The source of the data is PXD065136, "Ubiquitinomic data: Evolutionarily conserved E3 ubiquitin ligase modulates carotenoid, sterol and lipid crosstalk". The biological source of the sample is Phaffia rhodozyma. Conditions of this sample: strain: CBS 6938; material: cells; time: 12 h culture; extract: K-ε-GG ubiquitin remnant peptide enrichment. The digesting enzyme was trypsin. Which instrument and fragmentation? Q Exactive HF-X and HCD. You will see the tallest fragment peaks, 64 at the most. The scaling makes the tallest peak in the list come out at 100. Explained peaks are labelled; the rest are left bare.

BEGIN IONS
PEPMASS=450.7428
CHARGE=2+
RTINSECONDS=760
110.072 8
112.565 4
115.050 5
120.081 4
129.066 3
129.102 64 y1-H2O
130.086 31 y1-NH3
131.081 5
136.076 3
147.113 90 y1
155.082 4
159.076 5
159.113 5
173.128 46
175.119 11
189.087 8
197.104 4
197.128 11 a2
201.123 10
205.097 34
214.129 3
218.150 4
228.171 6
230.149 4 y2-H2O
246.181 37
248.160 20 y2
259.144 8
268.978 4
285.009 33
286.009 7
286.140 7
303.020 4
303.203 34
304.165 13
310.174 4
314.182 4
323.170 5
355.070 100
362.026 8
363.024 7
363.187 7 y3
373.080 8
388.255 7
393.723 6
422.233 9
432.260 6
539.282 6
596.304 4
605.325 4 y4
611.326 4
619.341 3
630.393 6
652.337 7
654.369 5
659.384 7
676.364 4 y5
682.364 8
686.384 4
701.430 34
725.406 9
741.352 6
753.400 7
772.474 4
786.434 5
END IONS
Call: [-17.0265]-QIAK[+114.0429]DTK, probability 0.99
Formula: C38H65N11O14
Theoretical neutral mass: 899.4712 Da
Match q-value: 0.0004
Protein match: alpha-1,3-glucan synthase (A0A0F7SQK3)
Taxon: Phaffia rhodozyma